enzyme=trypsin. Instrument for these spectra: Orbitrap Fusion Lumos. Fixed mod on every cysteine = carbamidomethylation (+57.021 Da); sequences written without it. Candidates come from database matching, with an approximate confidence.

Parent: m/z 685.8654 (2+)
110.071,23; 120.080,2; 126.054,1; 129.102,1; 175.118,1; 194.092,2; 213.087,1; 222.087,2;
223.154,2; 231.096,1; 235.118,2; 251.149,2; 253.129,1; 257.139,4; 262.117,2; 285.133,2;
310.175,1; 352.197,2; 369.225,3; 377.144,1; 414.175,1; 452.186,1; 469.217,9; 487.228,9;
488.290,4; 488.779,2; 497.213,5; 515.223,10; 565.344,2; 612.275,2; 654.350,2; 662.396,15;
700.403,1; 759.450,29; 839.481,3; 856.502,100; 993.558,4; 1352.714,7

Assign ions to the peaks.
110.071: H immonium, 120.080: F immonium, 175.118: y1, 213.087: b2-H2O, 231.096: b2, 235.118: internal HP, 257.139: internal FH-CO, 285.133: internal FH, 352.197: y3-NH3, 369.225: y3, 487.228: a4, 497.213: b4-H2O, 515.223: b4, 565.344: y5, 612.275: b5, 662.396: y6, 759.450: y7, 839.481: y8-NH3, 856.502: y8, 993.558: y9

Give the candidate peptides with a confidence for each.
ETFHPPPPVPPR, almost certain, 99%